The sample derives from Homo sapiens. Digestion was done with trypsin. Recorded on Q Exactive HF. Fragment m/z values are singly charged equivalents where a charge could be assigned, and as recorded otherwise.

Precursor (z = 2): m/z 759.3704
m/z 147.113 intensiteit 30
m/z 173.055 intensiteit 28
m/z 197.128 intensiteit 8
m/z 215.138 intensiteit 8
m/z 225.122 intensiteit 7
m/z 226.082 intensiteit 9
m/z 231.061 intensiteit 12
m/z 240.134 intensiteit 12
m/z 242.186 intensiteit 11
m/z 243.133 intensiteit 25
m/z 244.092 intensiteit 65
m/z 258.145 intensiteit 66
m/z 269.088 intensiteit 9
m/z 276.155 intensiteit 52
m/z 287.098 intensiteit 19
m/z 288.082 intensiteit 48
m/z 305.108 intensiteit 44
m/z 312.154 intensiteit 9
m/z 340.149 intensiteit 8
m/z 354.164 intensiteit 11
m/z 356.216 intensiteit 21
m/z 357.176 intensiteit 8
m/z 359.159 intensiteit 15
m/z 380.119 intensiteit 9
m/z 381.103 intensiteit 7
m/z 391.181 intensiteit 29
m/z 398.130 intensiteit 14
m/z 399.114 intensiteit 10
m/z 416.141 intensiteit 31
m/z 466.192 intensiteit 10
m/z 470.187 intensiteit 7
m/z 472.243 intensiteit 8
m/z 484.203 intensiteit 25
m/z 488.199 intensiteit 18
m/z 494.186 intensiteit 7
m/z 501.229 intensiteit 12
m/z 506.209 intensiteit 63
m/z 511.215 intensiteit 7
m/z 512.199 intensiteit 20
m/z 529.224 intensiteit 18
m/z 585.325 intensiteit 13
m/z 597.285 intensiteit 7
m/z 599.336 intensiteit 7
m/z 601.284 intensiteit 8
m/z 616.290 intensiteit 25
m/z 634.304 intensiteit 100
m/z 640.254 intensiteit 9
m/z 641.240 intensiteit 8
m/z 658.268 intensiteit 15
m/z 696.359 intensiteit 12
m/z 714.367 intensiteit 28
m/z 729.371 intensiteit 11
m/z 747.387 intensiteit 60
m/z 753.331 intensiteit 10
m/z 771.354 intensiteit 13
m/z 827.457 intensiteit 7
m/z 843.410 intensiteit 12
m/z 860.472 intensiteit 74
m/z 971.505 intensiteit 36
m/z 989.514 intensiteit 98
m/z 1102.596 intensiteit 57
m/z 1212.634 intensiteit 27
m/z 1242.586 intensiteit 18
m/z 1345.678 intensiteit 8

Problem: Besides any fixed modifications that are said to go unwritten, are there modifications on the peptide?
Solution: The answer is no.

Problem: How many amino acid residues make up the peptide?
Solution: 13 residues.

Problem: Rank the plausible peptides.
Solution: GDDQLELIKDDEK (confident, 99%)

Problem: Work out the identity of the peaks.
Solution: 147.113 is y1, 173.055 is b2, 215.138 is LE-28 internal, 225.122 is LE-18 internal, 231.061 is DD internal, 242.186 is IK internal, 243.133 is LE internal, 244.092 is DQ internal, 258.145 is y2-18, 276.155 is y2, 288.082 is b3, 356.216 is LEL internal, 357.176 is DQL internal, 391.181 is y3, 398.130 is b4-18, 399.114 is b4-17, 416.141 is b4, 472.243 is IKDD internal, 488.199 is y4-18, 501.229 is a5, 506.209 is y4, 511.215 is b5-18, 512.199 is b5-17, 529.224 is b5, 616.290 is y5-18, 634.304 is y5, 640.254 is b6-18, 641.240 is b6-17, 658.268 is b6, 729.371 is y6-18, 747.387 is y6, 771.354 is b7, 860.472 is y7, 971.505 is y8-18, 989.514 is y8, 1102.596 is y9, 1242.586 is b11, 1345.678 is y11

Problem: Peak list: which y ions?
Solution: y1, y2, y3, y4, y5, y6, y7, y8, y9 and y11.

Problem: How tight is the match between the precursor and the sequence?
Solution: Since the calculated m/z is 759.3701, the error works out to +0.4 ppm.

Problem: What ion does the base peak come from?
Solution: The ion at m/z 634.304 is y5, corresponding to the last 5 residues (KDDEK), charge 1+.

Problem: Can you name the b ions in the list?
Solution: b2, b3, b4, b5, b6, b7 and b11.